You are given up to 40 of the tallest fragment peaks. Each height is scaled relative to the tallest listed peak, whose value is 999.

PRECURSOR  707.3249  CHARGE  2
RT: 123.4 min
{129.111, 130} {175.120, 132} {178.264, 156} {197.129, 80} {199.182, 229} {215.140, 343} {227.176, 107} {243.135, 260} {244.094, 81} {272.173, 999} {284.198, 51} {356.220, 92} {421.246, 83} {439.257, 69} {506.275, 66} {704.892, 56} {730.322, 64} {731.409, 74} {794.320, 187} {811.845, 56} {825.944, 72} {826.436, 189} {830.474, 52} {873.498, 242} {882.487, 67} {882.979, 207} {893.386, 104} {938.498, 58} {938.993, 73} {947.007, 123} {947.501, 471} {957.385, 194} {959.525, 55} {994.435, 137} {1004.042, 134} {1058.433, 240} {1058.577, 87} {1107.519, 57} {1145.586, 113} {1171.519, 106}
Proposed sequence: ELLTYMM(ox)EDPR
Confidence: 0.65
Next best: ELLTYM(ox)MEDPR (0.35)
Same sequence; the site is what is uncertain.
From protein: Phosphate-specific transport system accessory protein PhoU (phoU, Q2KCV4)
Protein positions: 171-181
Peaks accounted for, assuming the first:
m/z 175.12: y1
m/z 199.18: int. LL-CO
m/z 215.14: a2
m/z 227.18: int. LL
m/z 243.14: b2
m/z 272.17: y2
m/z 356.22: b3
m/z 439.26: b4-H2O
m/z 730.32: y6-CH4SO
m/z 794.32: y6
m/z 893.39: y7-CH4SO
m/z 957.39: y7
m/z 994.44: y8-CH4SO
m/z 1058.43: y8
m/z 1107.52: y9-CH4SO
m/z 1171.52: y9

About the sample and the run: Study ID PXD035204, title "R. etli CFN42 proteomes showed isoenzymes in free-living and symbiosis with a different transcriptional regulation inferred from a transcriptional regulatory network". organism=Rhizobium etli CFN 42. Recorded for this sample: strain: CFN42; material: bacteroids from root nodules; setting: symbiosis with Phaseolus vulgaris; time: 18 days post-inoculation. Digest: trypsin. Acquisition details: instrument LTQ, fragmentation HCD.